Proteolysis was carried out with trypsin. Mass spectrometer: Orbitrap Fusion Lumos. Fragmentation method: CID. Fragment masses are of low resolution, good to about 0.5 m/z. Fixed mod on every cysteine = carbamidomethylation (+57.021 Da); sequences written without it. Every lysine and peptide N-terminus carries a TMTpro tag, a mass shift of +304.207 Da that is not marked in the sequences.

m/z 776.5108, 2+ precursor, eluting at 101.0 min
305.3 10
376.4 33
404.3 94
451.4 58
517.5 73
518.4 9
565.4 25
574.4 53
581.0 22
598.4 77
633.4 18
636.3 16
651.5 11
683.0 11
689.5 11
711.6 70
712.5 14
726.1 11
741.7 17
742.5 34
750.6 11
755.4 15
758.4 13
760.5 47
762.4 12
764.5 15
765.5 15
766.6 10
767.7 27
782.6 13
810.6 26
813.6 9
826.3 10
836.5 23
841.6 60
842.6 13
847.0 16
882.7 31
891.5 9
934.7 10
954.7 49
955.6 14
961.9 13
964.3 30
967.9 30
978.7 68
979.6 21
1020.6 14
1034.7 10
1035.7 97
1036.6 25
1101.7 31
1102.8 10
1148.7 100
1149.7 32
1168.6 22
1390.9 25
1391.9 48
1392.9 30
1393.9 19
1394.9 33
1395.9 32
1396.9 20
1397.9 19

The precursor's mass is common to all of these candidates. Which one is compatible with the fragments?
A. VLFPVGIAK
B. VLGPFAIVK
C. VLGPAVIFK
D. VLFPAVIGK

Choice C (VLGPAVIFK). In terms of matched b and y ions, the counts are 8 for A, 9 for B, 14 for C and 8 for D.

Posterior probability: 0.99
Ion assignments: {"1148.7": "y8", "1035.7": "y7", "404.3": "b1", "598.4": "y2", "517.5": "b2", "711.6": "y3", "978.7": "y6", "841.6": "b6", "451.4": "y1", "574.4": "b3", "954.7": "b7", "742.5": "b5", "376.4": "a1", "1149.7": "y8 13C", "1101.7": "b8", "767.7": "precursor-H2O++", "810.6": "y4", "1036.6": "y7 13C", "979.6": "y6 13C", "955.6": "b7 13C", "712.5": "y3 13C", "842.6": "b6 13C", "1102.8": "b8 13C", "813.6": "a6", "518.4": "b2 13C"}